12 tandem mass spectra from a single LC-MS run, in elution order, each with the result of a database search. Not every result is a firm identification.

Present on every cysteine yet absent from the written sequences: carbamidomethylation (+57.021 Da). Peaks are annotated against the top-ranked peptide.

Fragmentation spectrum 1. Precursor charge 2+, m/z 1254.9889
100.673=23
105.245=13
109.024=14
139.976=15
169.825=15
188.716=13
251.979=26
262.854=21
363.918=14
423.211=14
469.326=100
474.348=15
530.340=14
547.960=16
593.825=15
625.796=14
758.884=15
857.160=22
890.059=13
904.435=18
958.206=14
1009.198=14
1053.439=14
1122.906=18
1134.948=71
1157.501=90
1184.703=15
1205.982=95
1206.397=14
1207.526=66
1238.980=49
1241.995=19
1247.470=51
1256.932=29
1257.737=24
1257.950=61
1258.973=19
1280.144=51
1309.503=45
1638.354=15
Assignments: -
Peptide: unknown

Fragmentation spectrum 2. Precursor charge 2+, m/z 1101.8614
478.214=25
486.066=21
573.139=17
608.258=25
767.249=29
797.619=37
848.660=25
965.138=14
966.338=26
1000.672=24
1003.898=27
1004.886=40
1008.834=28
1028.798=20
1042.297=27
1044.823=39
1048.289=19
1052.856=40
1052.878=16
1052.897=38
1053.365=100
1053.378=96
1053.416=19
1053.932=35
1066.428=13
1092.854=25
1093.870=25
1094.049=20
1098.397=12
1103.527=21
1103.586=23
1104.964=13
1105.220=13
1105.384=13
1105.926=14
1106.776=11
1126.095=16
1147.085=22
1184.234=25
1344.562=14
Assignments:
  478.214 y4
  1028.798 b17 2+
  1052.878 prec-H3PO4 2+
  1092.854 prec-H2O 2+
Peptide: [Gln->pyro-Glu]-QNGSNDS[Phospho]DRY[Phospho]SDNEEDSK
Estimated confidence: 10%
Also possible: [Gln->pyro-Glu]-QNGSNDSDRY[Phospho]S[Phospho]DNEEDSK [10%]; [Gln->pyro-Glu]-QNGSNDS[Phospho]DRYS[Phospho]DNEEDSK [10%]; [Gln->pyro-Glu]-QNGS[Phospho]NDSDRY[Phospho]SDNEEDSK [10%]; something else [60%]

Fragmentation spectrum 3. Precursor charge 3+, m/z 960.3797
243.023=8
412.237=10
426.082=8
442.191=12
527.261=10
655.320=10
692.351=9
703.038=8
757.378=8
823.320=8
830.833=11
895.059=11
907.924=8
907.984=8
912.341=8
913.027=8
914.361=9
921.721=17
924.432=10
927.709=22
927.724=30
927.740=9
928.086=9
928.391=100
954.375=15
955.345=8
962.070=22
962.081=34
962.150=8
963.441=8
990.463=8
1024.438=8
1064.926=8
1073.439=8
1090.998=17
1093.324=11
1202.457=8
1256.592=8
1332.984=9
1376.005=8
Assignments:
  412.237 y3
  527.261 y4
  655.320 y5
  1073.439 y18 2+
  1376.005 y24 2+
  1024.438 y18-H3PO4 2+
  1064.926 y18-NH3 2+
  1202.457 y20-NH3 2+
  442.191 b5-NH3
  927.724 prec-H3PO4 3+
  954.375 prec-H2O 3+
Peptide: KSDGACDS[Phospho]PSSDKENSS[Phospho]QIAQDHQK
Estimated confidence: 10%
Also possible: KSDGACDS[Phospho]PSSDKENS[Phospho]SQIAQDHQK [10%]; KSDGACDS[Phospho]PSS[Phospho]DKENSSQIAQDHQK [5%]; KSDGACDS[Phospho]PS[Phospho]SDKENSSQIAQDHQK [5%]; something else [70%]

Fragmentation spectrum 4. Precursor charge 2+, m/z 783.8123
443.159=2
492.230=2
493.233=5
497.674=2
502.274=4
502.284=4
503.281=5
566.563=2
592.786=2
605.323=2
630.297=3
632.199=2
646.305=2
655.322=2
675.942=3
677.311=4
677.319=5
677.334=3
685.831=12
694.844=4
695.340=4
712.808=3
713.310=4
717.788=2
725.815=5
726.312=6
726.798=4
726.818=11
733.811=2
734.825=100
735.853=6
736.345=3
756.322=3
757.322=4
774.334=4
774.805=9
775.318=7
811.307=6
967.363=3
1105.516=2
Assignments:
  502.284 y4
  756.322 y6
  811.307 b6
  677.311 y11-H3PO4 2+
  717.788 y11-NH3 2+
  967.363 b8-H3PO4
  734.825 prec-H3PO4 2+
  774.805 prec-H2O 2+
Peptide: DRTS[Phospho]RDSS[Phospho]PVMR
Estimated confidence: 45%
Also possible: DRT[Phospho]SRDSS[Phospho]PVMR [25%]; DRTS[Phospho]RDS[Phospho]SPVMR [5%]; something else [25%]

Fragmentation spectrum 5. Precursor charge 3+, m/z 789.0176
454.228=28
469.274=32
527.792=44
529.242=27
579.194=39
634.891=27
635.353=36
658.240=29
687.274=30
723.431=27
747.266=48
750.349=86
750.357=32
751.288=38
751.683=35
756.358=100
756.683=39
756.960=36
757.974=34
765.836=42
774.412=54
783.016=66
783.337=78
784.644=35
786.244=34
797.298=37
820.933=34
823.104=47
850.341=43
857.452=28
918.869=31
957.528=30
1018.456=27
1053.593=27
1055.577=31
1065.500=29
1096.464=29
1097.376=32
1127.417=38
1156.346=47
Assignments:
  857.452 y8
  918.869 b17 2+
  1065.500 y21-H3PO4 2+
  756.358 prec-H3PO4 3+
  783.016 prec-H2O 3+
  783.337 prec-NH3 3+
  454.228 int PVQE
Peptide: HTSCSS[Phospho]AGNDSKPVQEAPSVAR
Estimated confidence: 15%
Also possible: HTSCS[Phospho]SAGNDSKPVQEAPSVAR [15%]; HTS[Phospho]CSSAGNDSKPVQEAPSVAR [10%]; HT[Phospho]SCSSAGNDSKPVQEAPSVAR [10%]; something else [50%]

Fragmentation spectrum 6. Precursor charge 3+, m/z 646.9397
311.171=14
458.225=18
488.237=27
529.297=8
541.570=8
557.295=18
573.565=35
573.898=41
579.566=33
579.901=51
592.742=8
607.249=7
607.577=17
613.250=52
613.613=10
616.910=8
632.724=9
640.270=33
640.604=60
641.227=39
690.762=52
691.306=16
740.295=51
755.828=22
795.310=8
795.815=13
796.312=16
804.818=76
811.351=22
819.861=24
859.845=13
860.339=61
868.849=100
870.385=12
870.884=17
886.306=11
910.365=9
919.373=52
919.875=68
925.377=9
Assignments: -
Peptide: not identified

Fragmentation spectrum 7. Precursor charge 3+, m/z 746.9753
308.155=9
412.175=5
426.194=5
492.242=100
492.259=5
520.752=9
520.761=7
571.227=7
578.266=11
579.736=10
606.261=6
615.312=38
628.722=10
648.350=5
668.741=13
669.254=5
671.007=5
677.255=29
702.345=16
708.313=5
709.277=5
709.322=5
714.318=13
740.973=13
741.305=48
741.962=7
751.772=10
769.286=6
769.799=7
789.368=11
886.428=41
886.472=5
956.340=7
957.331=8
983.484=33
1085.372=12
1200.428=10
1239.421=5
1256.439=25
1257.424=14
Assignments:
  615.312 y5
  308.155 y5 2+
  702.345 y6
  789.368 y7
  886.428 y8
  983.484 y9
  492.242 y9 2+
  520.752 y10 2+
  956.340 b8
  1085.372 b9
  1256.439 b11
  628.722 b11 2+
  677.255 b12 2+
  769.286 b14 2+
  1239.421 b11-NH3
  579.736 b11-H3PO4 2+
  668.741 b12-NH3 2+
  714.318 prec-H3PO4 3+
  740.973 prec-H2O 3+
  741.305 prec-NH3 3+
Peptide: TEARSS[Phospho]DEENGPPSSPDLDR
Estimated confidence: 35%
Also possible: TEARS[Phospho]SDEENGPPSSPDLDR [30%]; T[Phospho]EARSSDEENGPPSSPDLDR [20%]

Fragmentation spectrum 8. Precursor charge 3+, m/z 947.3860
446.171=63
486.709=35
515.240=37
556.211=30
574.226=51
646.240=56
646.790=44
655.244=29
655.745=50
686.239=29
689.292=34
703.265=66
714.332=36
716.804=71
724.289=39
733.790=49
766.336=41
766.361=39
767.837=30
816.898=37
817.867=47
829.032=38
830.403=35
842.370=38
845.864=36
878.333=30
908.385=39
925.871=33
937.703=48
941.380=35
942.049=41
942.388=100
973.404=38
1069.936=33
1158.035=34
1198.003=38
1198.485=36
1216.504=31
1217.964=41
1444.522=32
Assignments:
  655.244 y12 2+
  925.871 y17 2+
  1198.003 y22 2+
  446.171 b4
  574.226 b5
  703.265 b6
  646.240 y12-H2O 2+
  724.289 y14-H2O 2+
  556.211 b5-H2O
  686.239 b6-NH3
  973.404 b9-NH3
  941.380 prec-H2O 3+
Peptide: ENMAQESSIQEQGVTSNTS[Phospho]DSESSSK
Estimated confidence: 20%
Also possible: ENMAQESSIQEQGVTSNTSDS[Phospho]ESSSK [10%]; ENMAQESSIQEQGVTSNTSDSES[Phospho]SSK [5%]; ENMAQESSIQEQGVTS[Phospho]NTSDSESSSK [5%]; something else [60%]

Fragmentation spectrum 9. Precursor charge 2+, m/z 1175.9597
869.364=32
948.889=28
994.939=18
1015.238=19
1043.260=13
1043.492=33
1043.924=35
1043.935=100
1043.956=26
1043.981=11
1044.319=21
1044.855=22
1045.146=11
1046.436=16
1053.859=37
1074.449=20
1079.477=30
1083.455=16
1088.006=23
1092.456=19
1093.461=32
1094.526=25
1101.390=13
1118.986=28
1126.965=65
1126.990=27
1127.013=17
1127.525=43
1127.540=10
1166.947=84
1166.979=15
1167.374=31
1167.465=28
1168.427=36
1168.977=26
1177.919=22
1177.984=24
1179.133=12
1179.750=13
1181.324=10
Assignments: -
Peptide: no peptide assigned

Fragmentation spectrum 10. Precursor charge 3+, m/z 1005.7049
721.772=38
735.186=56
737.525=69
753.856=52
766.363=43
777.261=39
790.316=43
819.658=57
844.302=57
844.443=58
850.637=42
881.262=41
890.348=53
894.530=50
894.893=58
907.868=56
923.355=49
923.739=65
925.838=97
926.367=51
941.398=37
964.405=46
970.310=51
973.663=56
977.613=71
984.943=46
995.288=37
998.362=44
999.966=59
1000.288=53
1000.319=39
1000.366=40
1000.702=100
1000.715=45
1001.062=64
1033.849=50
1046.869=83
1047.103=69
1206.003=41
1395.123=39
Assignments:
  923.355 y8
  907.868 y15 2+
  790.316 b7
  1046.869 b17 2+
Peptide: HSTS[Phospho]PSLDS[Phospho]EYNEELNEDDSQSDEK
Estimated confidence: 15%
Also possible: HSTS[Phospho]PSLDSEY[Phospho]NEELNEDDSQSDEK [10%]; HSTSPS[Phospho]LDS[Phospho]EYNEELNEDDSQSDEK [5%]; something else [70%]

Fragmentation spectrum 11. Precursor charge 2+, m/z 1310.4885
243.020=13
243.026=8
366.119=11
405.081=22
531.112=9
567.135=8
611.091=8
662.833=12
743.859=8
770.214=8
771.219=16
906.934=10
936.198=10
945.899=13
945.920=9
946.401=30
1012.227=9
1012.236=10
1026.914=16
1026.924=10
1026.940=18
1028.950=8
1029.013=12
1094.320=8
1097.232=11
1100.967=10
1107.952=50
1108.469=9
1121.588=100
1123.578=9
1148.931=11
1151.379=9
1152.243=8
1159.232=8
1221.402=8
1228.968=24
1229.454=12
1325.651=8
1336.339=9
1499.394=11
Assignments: -
Peptide: no reliable match

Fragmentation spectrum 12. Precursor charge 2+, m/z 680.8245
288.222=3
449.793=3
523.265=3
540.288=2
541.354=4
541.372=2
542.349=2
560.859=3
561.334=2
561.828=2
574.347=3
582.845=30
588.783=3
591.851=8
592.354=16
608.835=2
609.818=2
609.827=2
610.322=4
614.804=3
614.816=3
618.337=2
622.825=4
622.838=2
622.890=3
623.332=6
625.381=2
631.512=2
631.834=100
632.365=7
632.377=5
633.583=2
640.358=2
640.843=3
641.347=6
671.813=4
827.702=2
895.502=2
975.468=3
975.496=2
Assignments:
  541.354 y5-H3PO4
  540.288 y9-NH3 2+
  975.468 b9-H3PO4
  631.834 prec-H3PO4 2+
  671.813 prec-H2O 2+
Peptide: S[Phospho]PLRTSLAS[Phospho]LR
Estimated confidence: 30%
Also possible: SPLRTS[Phospho]LAS[Phospho]LR [15%]; SPLRT[Phospho]SLAS[Phospho]LR [5%]; S[Phospho]PLRTS[Phospho]LASLR [5%]; something else [45%]

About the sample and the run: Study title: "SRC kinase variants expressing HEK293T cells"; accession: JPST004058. In terms of species, the sample is from Homo sapiens. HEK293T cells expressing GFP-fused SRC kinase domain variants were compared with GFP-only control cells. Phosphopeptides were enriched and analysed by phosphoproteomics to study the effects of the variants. The sample: strain: HEK293T; material: cell lysate; extract: TiO2 phosphopeptide enrichment. The proteins had been digested by trypsin.